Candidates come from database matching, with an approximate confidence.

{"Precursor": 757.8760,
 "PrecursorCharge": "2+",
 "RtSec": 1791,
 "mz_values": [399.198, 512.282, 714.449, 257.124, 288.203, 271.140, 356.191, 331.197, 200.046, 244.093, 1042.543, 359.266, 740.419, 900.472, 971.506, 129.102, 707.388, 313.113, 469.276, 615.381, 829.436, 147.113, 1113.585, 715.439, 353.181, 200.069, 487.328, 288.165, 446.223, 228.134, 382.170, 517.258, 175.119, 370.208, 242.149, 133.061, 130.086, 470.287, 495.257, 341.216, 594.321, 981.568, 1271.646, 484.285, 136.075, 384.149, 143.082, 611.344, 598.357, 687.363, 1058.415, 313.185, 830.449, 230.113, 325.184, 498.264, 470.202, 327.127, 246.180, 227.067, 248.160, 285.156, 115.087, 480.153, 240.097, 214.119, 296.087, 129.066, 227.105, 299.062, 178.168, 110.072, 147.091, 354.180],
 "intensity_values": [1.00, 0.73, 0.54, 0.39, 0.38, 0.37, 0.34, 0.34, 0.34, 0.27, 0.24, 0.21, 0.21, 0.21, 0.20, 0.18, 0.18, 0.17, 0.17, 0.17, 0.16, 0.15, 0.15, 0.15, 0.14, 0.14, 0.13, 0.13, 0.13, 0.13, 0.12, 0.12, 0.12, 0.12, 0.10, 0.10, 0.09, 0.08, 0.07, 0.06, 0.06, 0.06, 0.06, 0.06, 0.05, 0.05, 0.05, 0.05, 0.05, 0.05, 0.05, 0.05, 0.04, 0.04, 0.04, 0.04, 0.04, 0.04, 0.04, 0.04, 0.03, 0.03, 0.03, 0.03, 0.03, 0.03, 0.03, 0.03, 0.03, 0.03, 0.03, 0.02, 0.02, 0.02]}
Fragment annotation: 129.102 y1-H2O | 130.086 y1-NH3 | 147.113 y1 | 214.119 internal-AAA | 227.067 b2-NH3 | 230.113 internal-SAA | 242.149 internal-AAV | 244.093 b2 | 285.156 internal-AAAA | 313.113 b3-H2O | 313.185 y3-H2O | 331.197 y3 | 384.149 b4-H2O | 446.223 y4 | 517.258 y5 | 687.363 y7 | 829.436 y9 | 900.472 y10 | 971.506 y11 | 1042.543 y12 | 1113.585 y13 | 1271.646 y15
Best match: DQSAAAAAAAAVADPSK (confidence 0.99)
PTMs: none
Formula: C62H103N19O25
Precursor mass error: +0.1 ppm
Share of listed intensity explained: 28%
Residues whose order the peaks leave open: D1-Q2, S3-A4, A11-V12, P15-S16

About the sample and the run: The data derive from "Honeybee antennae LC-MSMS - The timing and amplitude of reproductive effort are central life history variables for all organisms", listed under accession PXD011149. Source species: Apis mellifera. Nurse bee antennae homogenized in liquid nitrogen, urea/thiourea/CHAPS lysis, trypsin digestion, high pH reversed-phase fractionation into 7 fractions; nano-LC-MS/MS on Q Exactive HF with EASY-nLC 1200; label-free quantification in PEAKS. Enzyme: trypsin.